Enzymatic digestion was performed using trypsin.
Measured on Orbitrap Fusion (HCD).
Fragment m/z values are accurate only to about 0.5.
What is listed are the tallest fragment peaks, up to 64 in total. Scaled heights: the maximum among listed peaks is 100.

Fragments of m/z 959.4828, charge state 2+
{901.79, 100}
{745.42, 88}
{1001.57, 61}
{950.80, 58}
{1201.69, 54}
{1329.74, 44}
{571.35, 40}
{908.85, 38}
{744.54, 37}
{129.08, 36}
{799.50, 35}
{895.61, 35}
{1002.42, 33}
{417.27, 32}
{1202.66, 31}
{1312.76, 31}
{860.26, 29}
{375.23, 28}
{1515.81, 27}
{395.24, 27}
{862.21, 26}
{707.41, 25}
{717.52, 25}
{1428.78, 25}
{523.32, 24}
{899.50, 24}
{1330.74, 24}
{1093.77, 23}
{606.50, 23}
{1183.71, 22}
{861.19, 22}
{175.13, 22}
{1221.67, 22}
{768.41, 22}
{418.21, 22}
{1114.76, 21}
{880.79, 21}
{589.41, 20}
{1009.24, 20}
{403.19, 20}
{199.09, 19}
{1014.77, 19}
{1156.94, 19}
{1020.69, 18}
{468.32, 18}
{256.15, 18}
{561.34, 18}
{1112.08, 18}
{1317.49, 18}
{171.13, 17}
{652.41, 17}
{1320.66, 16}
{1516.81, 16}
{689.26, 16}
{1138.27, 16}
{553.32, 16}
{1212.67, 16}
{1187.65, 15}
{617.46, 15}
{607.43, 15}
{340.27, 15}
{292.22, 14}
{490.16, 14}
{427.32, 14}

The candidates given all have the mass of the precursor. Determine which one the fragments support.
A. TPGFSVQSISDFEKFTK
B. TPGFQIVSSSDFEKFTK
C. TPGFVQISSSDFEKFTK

A
Count of matched b and y ions: 18 for A, 11 for B and 11 for C.

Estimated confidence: 99%
Annotation: 395.24 is y3, 523.32 is y4, 652.41 is y5, 799.50 is y6, 1001.57 is y8, 1114.76 is y9, 1201.69 is y10, 1329.74 is y11, 1428.78 is y12, 1515.81 is y13, 908.85 is y16++, 199.09 is b2, 256.15 is b3, 403.19 is b4, 490.16 is b5, 589.41 is b6, 717.52 is b7, 129.08 is y1-H2O, 1183.71 is y10-H2O, 571.35 is b6-H2O, 899.50 is b9-H2O, 171.13 is a2, 375.23 is a4, 561.34 is a6, 950.80 is p-H2O++, 1002.42 is y8 13C, 1202.66 is y10 13C, 1330.74 is y11 13C, 1516.81 is y13 13C